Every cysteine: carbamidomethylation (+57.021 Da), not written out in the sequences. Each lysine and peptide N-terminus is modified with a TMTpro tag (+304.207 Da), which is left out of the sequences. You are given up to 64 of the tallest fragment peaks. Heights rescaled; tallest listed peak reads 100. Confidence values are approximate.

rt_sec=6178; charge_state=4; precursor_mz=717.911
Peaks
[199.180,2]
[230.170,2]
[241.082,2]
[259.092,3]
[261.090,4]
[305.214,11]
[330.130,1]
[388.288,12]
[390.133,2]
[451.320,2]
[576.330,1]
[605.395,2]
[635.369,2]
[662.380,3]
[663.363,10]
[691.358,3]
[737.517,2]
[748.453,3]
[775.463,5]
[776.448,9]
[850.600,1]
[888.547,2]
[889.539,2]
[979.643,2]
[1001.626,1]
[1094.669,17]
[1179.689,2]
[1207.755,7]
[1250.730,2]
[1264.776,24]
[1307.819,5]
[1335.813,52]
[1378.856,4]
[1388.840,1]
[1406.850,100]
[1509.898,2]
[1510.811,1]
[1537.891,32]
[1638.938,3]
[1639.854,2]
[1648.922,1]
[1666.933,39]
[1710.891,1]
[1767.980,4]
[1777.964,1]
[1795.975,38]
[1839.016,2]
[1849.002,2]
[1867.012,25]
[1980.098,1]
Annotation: 451.320 is y_1+ +K; 663.363 is y_3+ +DN[Ammonia-loss]; 776.448 is y_4+ +L; 889.539 is y_5+ +I; 737.517 is b_1+ +K; 850.600 is b_2+ +I; 979.643 is b_3+ +E; 1094.669 is b_4+ +D; 1207.755 is b_5+ +L; 1264.776 is b_6+ +G; 1335.813 is b_7+ +A; 1406.850 is b_8+ +A; 1537.891 is b_9+ +M; 1666.933 is b_10+ +E; 1795.975 is b_11+ +E; 1867.012 is b_12+ +A; 1980.098 is b_13+ +L; 1388.840 is b_8-H2O+; 1648.922 is b_10-H2O+; 1777.964 is b_11-H2O+; 1849.002 is b_12-H2O+; 1307.819 is a_7+; 1378.856 is a_8+; 1509.898 is a_9+; 1638.938 is a_10+; 1767.980 is a_11+; 1839.016 is a_12+; 241.082 is internal EE-H2O; 259.092 is internal EE; 261.090 is internal ME; 330.130 is internal EEA; 390.133 is internal MEE; 305.214 is tag ion
Peptide call: KIEDLGAAMEEALILDN[Ammonia-loss]K [0.70]; else anything else [0.30]
Measured neutral mass: 2867.615 Da

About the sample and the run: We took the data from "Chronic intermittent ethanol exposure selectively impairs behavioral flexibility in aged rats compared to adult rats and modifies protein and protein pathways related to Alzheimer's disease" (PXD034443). The specimen is from Rattus norvegicus. Experimental condition: material: hippocampus; time: young adult (8 weeks old at start); tmt mix: ethanol gavage and water gavage rats; fraction: 3. Proteolysis was carried out with trypsin. The data come from Q Exactive HF.